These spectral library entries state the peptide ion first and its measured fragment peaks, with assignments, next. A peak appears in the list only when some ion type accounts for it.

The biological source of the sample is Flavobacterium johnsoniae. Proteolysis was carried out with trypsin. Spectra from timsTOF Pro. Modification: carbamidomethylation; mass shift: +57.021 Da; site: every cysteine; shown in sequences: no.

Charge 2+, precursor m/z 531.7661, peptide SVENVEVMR
> 229.12   79 "int VE"
> 308.16   157 "y5-H2O²⁺"
> 343.16   68 "int VEN"
> 405.23   109 "y3"
> 516.26   79 "y4-H2O"
> 534.27   676 "y4"
> 633.34   309 "y5"
> 747.38   423 "y6"
> 858.41   293 "y7-H2O"
> 859.39   155 "y7-NH3"
> 876.42   1000 "y7"
ID confidence: almost certain

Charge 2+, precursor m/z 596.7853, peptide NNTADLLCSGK
> 305.09   109 "int CSG"
> 330.14   113 "b3"
> 451.20   736 "y4"
> 564.28   131 "y5"
> 588.27   207 "parent-NH3²⁺"
> 677.36   111 "y6"
> 792.39   1000 "y7"
> 863.43   835 "y8"
> 964.48   896 "y9"
ID confidence: almost certain